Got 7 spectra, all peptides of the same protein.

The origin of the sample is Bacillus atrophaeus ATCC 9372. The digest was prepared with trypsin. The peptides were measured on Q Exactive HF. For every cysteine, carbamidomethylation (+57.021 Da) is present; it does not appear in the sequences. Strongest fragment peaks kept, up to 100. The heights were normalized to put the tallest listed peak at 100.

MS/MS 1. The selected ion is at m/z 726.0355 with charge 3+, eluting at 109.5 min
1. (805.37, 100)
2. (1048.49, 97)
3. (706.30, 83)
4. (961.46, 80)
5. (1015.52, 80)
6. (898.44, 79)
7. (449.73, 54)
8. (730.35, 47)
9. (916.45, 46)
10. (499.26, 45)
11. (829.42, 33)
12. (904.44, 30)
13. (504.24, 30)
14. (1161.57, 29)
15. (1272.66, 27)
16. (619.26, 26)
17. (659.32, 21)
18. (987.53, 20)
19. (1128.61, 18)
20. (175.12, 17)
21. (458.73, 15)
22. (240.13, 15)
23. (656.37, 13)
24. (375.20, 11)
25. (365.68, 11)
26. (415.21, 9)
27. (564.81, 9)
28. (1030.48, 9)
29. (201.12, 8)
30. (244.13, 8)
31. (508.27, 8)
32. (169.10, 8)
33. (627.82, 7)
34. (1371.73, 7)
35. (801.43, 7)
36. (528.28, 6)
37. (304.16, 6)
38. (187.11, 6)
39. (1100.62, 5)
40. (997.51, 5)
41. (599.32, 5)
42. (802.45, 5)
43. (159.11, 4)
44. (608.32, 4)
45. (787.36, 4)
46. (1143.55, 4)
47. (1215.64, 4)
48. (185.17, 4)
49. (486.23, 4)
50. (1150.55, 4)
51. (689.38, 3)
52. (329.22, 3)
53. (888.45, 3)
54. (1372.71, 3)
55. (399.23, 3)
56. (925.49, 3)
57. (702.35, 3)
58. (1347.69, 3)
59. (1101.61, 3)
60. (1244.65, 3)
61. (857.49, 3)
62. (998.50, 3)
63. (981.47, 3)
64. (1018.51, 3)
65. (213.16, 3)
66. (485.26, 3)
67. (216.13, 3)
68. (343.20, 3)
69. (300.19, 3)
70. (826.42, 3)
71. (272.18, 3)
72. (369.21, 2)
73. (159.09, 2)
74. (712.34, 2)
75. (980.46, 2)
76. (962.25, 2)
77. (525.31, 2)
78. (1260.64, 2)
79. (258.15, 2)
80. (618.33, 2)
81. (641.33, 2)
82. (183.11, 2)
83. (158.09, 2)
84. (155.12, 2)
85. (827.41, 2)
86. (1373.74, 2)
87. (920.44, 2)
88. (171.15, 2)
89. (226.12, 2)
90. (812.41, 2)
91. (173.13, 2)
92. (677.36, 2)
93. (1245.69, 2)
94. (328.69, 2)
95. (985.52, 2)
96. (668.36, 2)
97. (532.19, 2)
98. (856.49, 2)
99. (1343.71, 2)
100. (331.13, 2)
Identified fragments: 805.37 -> y7 | 1048.49 -> y10 | 706.30 -> y6 | 961.46 -> y9 | 1015.52 -> b9 | 898.44 -> b8-H2O | 449.73 -> b8-H2O++ | 730.35 -> b6 | 916.45 -> b8 | 499.26 -> b9-H2O++ | 829.42 -> b7 | 904.44 -> y8 | 504.24 -> y4 | 1161.57 -> y11 | 1272.66 -> b12 | 619.26 -> y5 | 659.32 -> b5 | 987.53 -> a9 | 1128.61 -> b10 | 175.12 -> y1 | 458.73 -> b8++ | 240.13 -> internal-AVS-H2O | 375.20 -> y3 | 365.68 -> b6++ | 415.21 -> b7++ | 564.81 -> b10++ | 1030.48 -> y10-H2O | 201.12 -> internal-LS | 244.13 -> internal-SGV | 508.27 -> b9++ | 169.10 -> internal-VS-H2O | 627.82 -> b12-H2O++ | 1371.73 -> b13 | 801.43 -> a7 | 528.28 -> b4 | 304.16 -> y2 | 187.11 -> internal-VS | 997.51 -> b9-H2O | 599.32 -> b11-H2O++ | 159.11 -> internal-VS-CO | 608.32 -> b11++ | 787.36 -> y7-H2O | 1215.64 -> b11 | 185.17 -> internal-VL-CO | 486.23 -> y4-H2O | 888.45 -> a8 | 399.23 -> b3 | 1347.69 -> y13 | 998.50 -> b9-NH3 | 213.16 -> internal-VL | 343.20 -> internal-SGVV | 300.19 -> internal-SVL | 712.34 -> b6-H2O | 1260.64 -> y12 | 258.15 -> internal-AVS | 183.11 -> internal-LS-H2O | 158.09 -> y1-NH3 | 226.12 -> internal-SGV-H2O | 173.13 -> internal-LS-CO | 677.36 -> b13-H2O++
Top candidate: RIEEMAVSVLSGVVSDEAER
P(correct): 99%
Lower-ranked matches: none in contention

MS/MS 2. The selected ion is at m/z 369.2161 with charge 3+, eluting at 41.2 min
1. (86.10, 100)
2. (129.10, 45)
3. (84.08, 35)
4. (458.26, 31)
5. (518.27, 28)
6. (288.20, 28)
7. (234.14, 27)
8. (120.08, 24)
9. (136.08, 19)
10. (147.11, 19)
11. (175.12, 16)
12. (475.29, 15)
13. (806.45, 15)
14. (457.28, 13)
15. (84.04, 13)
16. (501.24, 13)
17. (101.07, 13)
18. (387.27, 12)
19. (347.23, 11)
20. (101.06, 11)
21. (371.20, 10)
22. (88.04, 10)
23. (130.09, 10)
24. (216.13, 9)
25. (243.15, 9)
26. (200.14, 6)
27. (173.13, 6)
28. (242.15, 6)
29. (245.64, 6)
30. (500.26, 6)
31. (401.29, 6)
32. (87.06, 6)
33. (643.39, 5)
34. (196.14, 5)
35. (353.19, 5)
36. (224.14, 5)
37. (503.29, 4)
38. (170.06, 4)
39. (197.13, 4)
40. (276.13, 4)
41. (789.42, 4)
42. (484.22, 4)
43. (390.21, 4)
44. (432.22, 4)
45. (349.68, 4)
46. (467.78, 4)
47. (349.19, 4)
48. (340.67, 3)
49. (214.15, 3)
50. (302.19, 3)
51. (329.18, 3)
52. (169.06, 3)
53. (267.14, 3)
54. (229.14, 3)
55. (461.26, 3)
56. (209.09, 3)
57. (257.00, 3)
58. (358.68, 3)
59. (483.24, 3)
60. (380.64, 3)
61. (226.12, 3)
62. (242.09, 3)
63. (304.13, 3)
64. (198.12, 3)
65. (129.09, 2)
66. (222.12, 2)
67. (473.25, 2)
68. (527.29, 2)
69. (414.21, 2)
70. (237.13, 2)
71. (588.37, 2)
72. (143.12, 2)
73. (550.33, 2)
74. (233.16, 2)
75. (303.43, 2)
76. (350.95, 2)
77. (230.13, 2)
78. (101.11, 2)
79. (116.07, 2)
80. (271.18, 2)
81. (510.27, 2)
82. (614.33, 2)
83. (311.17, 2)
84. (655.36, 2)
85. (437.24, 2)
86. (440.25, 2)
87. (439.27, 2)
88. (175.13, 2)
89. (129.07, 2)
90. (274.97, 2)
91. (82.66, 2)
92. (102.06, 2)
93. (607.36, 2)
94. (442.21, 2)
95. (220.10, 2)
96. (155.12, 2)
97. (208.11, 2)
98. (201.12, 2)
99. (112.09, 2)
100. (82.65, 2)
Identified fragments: 86.10 -> Imm-L/I | 129.10 -> y1-H2O | 84.08 -> Imm-K-NH3 | 458.26 -> y4-NH3 | 518.27 -> b4 | 234.14 -> y2 | 120.08 -> Imm-F | 147.11 -> y1 | 475.29 -> y4 | 457.28 -> y4-H2O | 84.04 -> Imm-Q-NH3 | 501.24 -> b4-NH3 | 101.07 -> Imm-Q | 347.23 -> y3 | 371.20 -> b3 | 130.09 -> y1-NH3 | 216.13 -> y2-H2O | 243.15 -> b2 | 173.13 -> internal-LS-CO | 242.15 -> internal-IQ | 500.26 -> b4-H2O | 87.06 -> a1 | 353.19 -> b3-H2O | 276.13 -> internal-QF | 214.15 -> internal-IQ-CO | 329.18 -> internal-QLS | 229.14 -> y4-H2O++ | 226.12 -> b2-NH3 | 588.37 -> y5 | 101.11 -> Imm-K | 614.33 -> b5-NH3 | 311.17 -> internal-QLS-H2O | 201.12 -> internal-LS
Top candidate: NKQFIQLSK
P(correct): 99%
Lower-ranked matches: none in contention

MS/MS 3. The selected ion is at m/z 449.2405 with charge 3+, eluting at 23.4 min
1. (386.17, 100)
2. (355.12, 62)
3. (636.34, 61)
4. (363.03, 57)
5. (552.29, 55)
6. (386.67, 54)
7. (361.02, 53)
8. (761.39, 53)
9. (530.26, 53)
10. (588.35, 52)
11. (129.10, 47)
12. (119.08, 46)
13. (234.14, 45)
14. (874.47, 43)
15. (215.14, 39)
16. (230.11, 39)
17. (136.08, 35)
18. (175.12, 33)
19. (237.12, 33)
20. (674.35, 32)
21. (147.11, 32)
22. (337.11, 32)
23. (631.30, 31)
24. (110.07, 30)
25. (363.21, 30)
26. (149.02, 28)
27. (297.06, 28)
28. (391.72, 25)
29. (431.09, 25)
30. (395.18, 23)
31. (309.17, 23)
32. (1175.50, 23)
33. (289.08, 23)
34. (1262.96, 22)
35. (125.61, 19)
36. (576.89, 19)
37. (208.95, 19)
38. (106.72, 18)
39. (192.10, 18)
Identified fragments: 552.29 -> y9++ | 761.39 -> y6 | 874.47 -> y7 | 215.14 -> a2 | 175.12 -> y1 | 674.35 -> y5 | 391.72 -> b7-H2O++
Top candidate: LETQLSKQENR
P(correct): 99%
Lower-ranked matches: none in contention

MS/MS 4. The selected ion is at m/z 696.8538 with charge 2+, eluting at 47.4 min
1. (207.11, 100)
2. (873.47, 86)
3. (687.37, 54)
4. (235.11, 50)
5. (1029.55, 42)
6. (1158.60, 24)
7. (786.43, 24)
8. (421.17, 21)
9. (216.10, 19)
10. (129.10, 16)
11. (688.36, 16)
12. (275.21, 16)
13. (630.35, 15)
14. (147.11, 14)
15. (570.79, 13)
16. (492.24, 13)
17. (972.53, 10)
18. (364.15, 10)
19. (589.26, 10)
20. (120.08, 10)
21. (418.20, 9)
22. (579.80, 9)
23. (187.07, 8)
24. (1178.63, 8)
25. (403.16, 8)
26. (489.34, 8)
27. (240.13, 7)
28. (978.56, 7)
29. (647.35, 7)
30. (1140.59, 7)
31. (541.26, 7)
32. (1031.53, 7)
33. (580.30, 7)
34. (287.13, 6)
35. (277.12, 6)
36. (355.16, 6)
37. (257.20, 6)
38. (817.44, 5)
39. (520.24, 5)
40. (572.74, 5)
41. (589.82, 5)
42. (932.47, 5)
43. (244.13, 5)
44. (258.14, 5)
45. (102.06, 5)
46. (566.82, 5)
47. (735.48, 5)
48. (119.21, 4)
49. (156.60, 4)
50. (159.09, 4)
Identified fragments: 207.11 -> a2 | 873.47 -> y8 | 687.37 -> y6 | 235.11 -> b2 | 1029.55 -> y10 | 1158.60 -> y11 | 786.43 -> y7 | 421.17 -> b4 | 129.10 -> y1-H2O | 275.21 -> y2 | 630.35 -> y5 | 147.11 -> y1 | 570.79 -> y11-H2O++ | 492.24 -> a5 | 972.53 -> y9 | 364.15 -> b3 | 589.26 -> b6-H2O | 120.08 -> Imm-F | 579.80 -> y11++ | 187.07 -> internal-EG | 403.16 -> b4-H2O | 240.13 -> internal-EK-H2O | 1140.59 -> y11-H2O | 277.12 -> internal-FE | 257.20 -> y2-H2O | 520.24 -> b5 | 244.13 -> internal-GVS | 258.14 -> internal-EK | 102.06 -> Imm-E
Top candidate: SFEGVSVGPEEKK
P(correct): 99%
Lower-ranked matches: none in contention
Likely interfering peptide: TNAENEFVTIKK, 2+, precursor 697.37. Ions: 216.10 -> b2 | 287.13 -> b3 | 489.34 -> y4 | 735.48 -> y6 | 978.56 -> y8 | 1178.63 -> y10

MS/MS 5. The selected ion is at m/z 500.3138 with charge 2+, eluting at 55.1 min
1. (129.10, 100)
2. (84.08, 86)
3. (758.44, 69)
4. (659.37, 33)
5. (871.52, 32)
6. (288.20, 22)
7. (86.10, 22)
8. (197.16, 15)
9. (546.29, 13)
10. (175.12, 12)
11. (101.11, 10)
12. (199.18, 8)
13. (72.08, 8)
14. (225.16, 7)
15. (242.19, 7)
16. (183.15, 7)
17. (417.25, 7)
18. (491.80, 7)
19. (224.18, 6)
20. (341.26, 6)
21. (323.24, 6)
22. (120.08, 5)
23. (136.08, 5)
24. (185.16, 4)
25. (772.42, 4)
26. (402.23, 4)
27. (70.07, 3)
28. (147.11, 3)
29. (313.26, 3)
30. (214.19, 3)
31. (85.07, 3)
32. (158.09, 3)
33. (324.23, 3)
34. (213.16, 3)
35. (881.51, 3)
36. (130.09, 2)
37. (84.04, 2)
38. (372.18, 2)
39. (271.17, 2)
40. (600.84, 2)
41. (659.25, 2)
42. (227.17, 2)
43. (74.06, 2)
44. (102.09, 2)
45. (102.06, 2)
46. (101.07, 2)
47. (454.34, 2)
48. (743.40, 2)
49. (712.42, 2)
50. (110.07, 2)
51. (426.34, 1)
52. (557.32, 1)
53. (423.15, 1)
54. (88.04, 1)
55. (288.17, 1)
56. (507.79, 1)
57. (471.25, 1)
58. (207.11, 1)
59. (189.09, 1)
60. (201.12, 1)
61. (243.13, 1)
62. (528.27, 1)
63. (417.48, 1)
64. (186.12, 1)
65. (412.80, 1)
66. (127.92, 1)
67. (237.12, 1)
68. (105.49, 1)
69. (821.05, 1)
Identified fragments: 84.08 -> Imm-K-NH3 | 758.44 -> y6 | 659.37 -> y5 | 871.52 -> y7 | 288.20 -> y2 | 86.10 -> Imm-L/I | 546.29 -> y4 | 175.12 -> y1 | 101.11 -> a1 | 72.08 -> Imm-V | 225.16 -> b2-NH3 | 242.19 -> b2 | 417.25 -> y3 | 491.80 -> prec-NH3++ | 224.18 -> b2-H2O | 341.26 -> b3 | 323.24 -> b3-H2O | 185.16 -> internal-LV-CO | 313.26 -> a3 | 214.19 -> a2 | 158.09 -> y1-NH3 | 324.23 -> b3-NH3 | 213.16 -> internal-LV | 84.04 -> Imm-E-H2O | 372.18 -> internal-LEE | 271.17 -> y2-NH3 | 102.06 -> Imm-E | 454.34 -> b4 | 712.42 -> b6 | 426.34 -> a4 | 243.13 -> internal-LE
Top candidate: KLVLEEIR
P(correct): 99%
Lower-ranked matches: none in contention

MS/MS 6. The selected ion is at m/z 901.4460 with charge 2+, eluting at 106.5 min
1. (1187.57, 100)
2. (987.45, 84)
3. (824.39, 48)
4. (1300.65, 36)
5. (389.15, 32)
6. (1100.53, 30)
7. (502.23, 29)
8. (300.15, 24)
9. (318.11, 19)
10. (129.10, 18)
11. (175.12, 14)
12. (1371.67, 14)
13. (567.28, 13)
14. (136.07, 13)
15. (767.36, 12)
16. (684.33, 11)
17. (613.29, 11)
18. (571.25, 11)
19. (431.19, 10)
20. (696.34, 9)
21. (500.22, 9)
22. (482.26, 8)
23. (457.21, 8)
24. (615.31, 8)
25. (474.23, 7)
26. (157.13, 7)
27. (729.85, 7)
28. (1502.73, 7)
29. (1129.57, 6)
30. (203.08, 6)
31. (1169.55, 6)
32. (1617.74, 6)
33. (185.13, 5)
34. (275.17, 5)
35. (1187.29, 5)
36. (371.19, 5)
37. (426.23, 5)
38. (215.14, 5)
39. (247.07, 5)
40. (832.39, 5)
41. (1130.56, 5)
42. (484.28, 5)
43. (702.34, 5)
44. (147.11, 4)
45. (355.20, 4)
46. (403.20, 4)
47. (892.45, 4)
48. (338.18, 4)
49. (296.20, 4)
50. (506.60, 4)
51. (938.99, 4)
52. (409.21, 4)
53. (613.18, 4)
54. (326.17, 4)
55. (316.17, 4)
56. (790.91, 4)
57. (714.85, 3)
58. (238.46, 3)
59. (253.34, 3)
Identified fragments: 1187.57 -> y11 | 987.45 -> y9 | 824.39 -> y8 | 1300.65 -> y12 | 389.15 -> internal-ADMA | 1100.53 -> y10 | 502.23 -> b5 | 300.15 -> b3 | 318.11 -> internal-ADM | 175.12 -> y1 | 1371.67 -> y13 | 567.28 -> y5 | 136.07 -> Imm-Y | 767.36 -> y7 | 684.33 -> b7-H2O | 431.19 -> b4 | 696.34 -> y6 | 615.31 -> b6 | 474.23 -> a5 | 157.13 -> a2 | 1502.73 -> y14 | 203.08 -> internal-MA | 1169.55 -> y11-H2O | 1617.74 -> y15 | 185.13 -> b2 | 247.07 -> internal-DM | 702.34 -> b7 | 403.20 -> a4 | 892.45 -> prec-H2O++ | 338.18 -> y2 | 409.21 -> y3 | 316.17 -> internal-MAI
Top candidate: IADMAISIYGAESAAYR
P(correct): 99%
Lower-ranked matches: none in contention

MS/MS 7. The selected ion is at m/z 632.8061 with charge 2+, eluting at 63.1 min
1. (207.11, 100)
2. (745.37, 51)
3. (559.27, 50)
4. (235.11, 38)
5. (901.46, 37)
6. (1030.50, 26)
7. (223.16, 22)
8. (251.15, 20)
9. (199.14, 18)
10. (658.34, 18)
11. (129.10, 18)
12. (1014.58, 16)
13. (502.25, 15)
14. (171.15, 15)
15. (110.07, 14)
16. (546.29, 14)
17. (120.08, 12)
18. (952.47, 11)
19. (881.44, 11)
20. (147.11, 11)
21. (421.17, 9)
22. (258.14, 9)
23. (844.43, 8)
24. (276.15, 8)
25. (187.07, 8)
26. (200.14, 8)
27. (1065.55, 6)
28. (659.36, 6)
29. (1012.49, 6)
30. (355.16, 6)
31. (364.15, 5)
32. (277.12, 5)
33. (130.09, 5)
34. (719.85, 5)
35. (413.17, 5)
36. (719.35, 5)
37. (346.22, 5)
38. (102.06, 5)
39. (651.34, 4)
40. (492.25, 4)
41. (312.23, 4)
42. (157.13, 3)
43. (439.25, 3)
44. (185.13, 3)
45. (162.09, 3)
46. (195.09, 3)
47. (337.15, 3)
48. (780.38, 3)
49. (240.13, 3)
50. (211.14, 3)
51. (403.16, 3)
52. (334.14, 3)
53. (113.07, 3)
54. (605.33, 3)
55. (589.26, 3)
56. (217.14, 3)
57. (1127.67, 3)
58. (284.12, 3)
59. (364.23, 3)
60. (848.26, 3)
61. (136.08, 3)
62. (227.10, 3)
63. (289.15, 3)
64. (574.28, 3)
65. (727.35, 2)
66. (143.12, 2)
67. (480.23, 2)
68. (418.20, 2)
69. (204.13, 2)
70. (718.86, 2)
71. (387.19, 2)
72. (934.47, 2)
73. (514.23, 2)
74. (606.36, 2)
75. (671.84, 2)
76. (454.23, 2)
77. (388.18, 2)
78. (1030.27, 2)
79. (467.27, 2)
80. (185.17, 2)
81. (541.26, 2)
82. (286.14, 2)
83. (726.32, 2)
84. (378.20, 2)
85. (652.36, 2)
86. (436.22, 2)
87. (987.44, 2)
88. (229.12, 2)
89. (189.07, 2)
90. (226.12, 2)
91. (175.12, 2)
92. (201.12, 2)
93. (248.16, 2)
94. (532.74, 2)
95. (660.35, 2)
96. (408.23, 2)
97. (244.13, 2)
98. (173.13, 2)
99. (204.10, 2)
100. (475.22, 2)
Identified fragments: 207.11 -> a2 | 745.37 -> y7 | 559.27 -> y5 | 235.11 -> b2 | 901.46 -> y9 | 1030.50 -> y10 | 658.34 -> y6 | 129.10 -> y1-H2O | 502.25 -> y4 | 120.08 -> Imm-F | 147.11 -> y1 | 421.17 -> b4 | 258.14 -> y2-H2O | 844.43 -> y8 | 276.15 -> y2 | 187.07 -> internal-EG | 1012.49 -> y10-H2O | 364.15 -> b3 | 277.12 -> internal-FE | 130.09 -> y1-NH3 | 413.17 -> internal-GPEE | 102.06 -> Imm-E | 403.16 -> b4-H2O | 334.14 -> internal-FEG | 589.26 -> b6-H2O | 284.12 -> internal-GPE | 227.10 -> internal-PE | 387.19 -> y3-H2O | 541.26 -> y5-H2O | 286.14 -> internal-EGV | 226.12 -> internal-GVS-H2O | 244.13 -> internal-GVS
Top candidate: SFEGVSVGPEEK
P(correct): 99%
Lower-ranked matches: none in contention
Likely interfering peptide: HIIEILPASSGK, 2+, precursor 632.87. Ions: 204.13 -> y2 | 251.15 -> b2 | 364.23 -> b3 | 378.20 -> y4 | 546.29 -> y6 | 606.36 -> b5 | 1014.58 -> y10 | 1127.67 -> y11

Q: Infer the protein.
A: Acyl-CoA dehydrogenase (BATR1942_02810, A0ABM5LUK9).

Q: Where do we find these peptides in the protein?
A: SFEGVSVGPEEK (209-220), SFEGVSVGPEEKK (209-221), IADMAISIYGAESAAYR (305-321), LETQLSKQENR (423-433), NKQFIQLSK (434-442), RIEEMAVSVLSGVVSDEAER (515-534), KLVLEEIR (535-542).

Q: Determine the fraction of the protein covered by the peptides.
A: The coverage comes to 78 of 571 residues, or 14%.